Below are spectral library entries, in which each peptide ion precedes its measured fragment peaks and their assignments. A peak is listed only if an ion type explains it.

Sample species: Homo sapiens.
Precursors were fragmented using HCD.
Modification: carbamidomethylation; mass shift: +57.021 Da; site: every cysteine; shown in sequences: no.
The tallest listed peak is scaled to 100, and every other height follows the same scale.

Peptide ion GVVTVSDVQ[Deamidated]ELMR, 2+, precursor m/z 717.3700
129.103 12 a2
157.096 14 b2
173.129 8 VT-CO internal
175.119 8 y1
183.113 4 VT-H2O internal
201.124 11 VT internal
256.165 9 b3
339.202 29 b4-H2O
357.214 12 b4
419.242 4 y3
438.270 9 b5-H2O
548.284 4 y4
677.326 14 y5
776.397 22 y6
891.427 23 y7
978.454 100 y8
1077.523 37 y9
1178.569 45 y10
1277.649 3 y11
ID confidence: 99%

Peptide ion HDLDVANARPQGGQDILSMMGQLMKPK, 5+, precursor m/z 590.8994
101.071 7 Q immonium
104.053 23 M immonium
110.071 45 H immonium
129.102 21 y1-H2O
147.112 5 y1
173.128 6 LS-CO internal
186.087 15 AN internal
191.084 14 SM-CO internal
201.123 23 LS internal
219.079 13 SM internal
226.154 9 y2-H2O
229.118 6 DL internal
244.092 5 QD internal
244.165 51 y2
253.092 42 b2
260.141 5 MK internal
299.171 8 GQL internal
314.152 7 LSM-H2O internal
317.126 5 MGQ internal
326.158 5 b6^2+
332.162 7 LSM internal
342.188 6 NAR internal
348.164 5 b3-H2O
358.134 5 GGQD internal
366.175 8 b3
372.260 16 y3
430.210 7 MGQL internal
463.200 6 LSMM internal
466.754 17 y8^2+
481.202 100 b4
496.747 20 b9^2+
503.297 13 y4
525.579 3 b15^3+
532.275 19 y9^2+
552.277 17 a5
575.792 52 y10^2+
580.271 90 b5
583.243 10 PQGGQD internal
600.795 5 b11-NH3^2+
609.302 18 b11^2+
616.389 13 y5
632.333 52 y11^2+
637.814 10 b12^2+
651.308 16 b6
666.323 18 b13^2+
688.869 5 y12^2+
689.370 8 y12^2+ 13C
730.355 14 b14^2+
744.439 5 y6
746.382 8 y13^2+
746.888 8 y13^2+ 13C
765.350 7 b7
767.391 19 y21^3+
778.857 6 b15-H2O^2+
779.357 18 b15-NH3^2+
787.866 88 b15^2+
801.464 46 y7
836.391 7 b8
844.407 18 b16^2+
932.502 34 y8
1063.546 12 y9
1150.582 24 y10
1263.648 8 y11
ID confidence: 99%

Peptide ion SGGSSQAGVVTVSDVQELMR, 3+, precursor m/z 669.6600
145.061 8 b2
158.092 2 y1-NH3
173.128 13 VT-CO internal
175.119 23 y1
183.113 9 VT-H2O internal
187.107 3 VS internal
201.123 10 VT internal
202.082 4 b3
203.066 3 SD internal
228.134 8 VQ internal
284.123 2 VSD-H2O internal
289.110 2 b4
302.135 3 VSD internal
306.160 15 y2
329.669 3 y5-H2O^2+
419.241 15 y3
486.193 2 b6-H2O
504.201 3 b6
530.272 2 y4-H2O
548.285 24 y4
557.232 8 b7-H2O
575.244 8 b7
614.250 8 b8-H2O
632.264 9 b8
658.338 3 y5-H2O
659.317 9 y5-NH3
676.342 51 y5
703.339 4 a9
713.317 16 b9-H2O
731.325 25 b9
775.411 34 y6
812.385 3 b10-H2O
830.407 15 b10
873.414 3 y7-NH3
890.436 33 y7
913.436 24 b11-H2O
931.443 8 b11
959.461 4 y8-H2O
960.452 4 y8-NH3
977.466 100 y8
1012.511 8 b12-H2O
1076.534 23 y9
1177.570 23 y10
1276.648 8 y11
ID confidence: 99%

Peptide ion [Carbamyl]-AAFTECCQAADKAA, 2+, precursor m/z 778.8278
115.051 48 b1
120.081 100 F immonium
133.043 9 C(cam) immonium
143.082 6 y2-H2O
158.092 6 a2
161.093 6 y2
186.088 76 b2
191.118 13 AF-CO internal
200.139 2 KA internal
203.102 2 TE-CO internal
213.087 3 TE-H2O internal
219.114 8 AF internal
221.129 9 FT-CO internal
231.097 5 TE internal
244.129 19 DK internal
249.123 10 FT internal
289.097 12 CQ internal
289.187 17 y3
302.151 11 AFT-H2O internal
305.162 11 a3
315.167 10 ADK internal
320.161 9 AFT internal
321.069 7 CC internal
333.156 20 b3
360.136 6 CQA internal
386.207 10 y4-H2O
391.130 5 TEC internal
404.215 13 y4
416.194 15 b4-H2O
434.206 7 b4
449.127 18 CCQ internal
457.246 8 y5-H2O
475.253 11 y5
520.165 11 CCQA internal
545.236 6 b5-H2O
546.292 10 y6
657.325 4 y7-NH3
834.374 5 y8
994.409 9 y9
1105.441 4 y10-H2O
1123.446 8 y10
1224.497 8 y11
ID confidence: 99%